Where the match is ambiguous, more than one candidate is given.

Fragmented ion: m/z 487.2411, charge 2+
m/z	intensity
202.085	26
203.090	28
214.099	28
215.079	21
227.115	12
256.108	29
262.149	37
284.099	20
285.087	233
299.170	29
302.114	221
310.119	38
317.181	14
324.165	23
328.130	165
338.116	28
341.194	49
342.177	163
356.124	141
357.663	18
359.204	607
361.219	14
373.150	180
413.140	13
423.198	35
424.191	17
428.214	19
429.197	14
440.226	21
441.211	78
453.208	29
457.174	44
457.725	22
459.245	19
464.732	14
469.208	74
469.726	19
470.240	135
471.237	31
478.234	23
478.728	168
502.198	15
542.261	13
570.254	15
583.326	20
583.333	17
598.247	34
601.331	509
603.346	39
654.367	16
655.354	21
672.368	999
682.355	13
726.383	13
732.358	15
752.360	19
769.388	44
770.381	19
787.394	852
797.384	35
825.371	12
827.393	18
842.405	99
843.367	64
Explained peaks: 262.149 = y2 +SR | 359.204 = y3 +P | 601.331 = y5 +IE | 672.368 = y6 +A | 787.394 = y7 +D | 302.114 = b2 +WD | 373.150 = b3 +A | 341.194 = y3-H2O | 342.177 = y3-NH3 | 470.240 = y4-H2O | 583.326 = y5-H2O | 769.388 = y7-H2O | 478.234 = precursor-H2O 2+ | 478.728 = precursor-NH3 2+ | 429.197 = DAIE internal
Candidates, best first:
- WDAIEPSR - 99%
PTMs: none
Formula: C43H64N12O14
Calculated monoisotopic mass: 972.4665 Da
Explained intensity: 69%
Cleavages seen: 5 of 7
Protein: Beta-xylanase (CHGG_00304, Q2HHK0)
Organism: Chaetomium globosum
Measured neutral mass: 972.468 Da
Residues whose order the peaks leave open: I4-E5, S7-R8

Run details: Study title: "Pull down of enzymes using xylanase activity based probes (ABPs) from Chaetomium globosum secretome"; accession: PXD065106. organism=Chaetomium globosum. The sample: material: secretome; medium: Mandels medium with 10 g/L arabinoxylan; extract: streptavidin bead pull-down, tryptic digest. The enzyme used for digestion was trypsin. Spectra were acquired on timsTOF HT.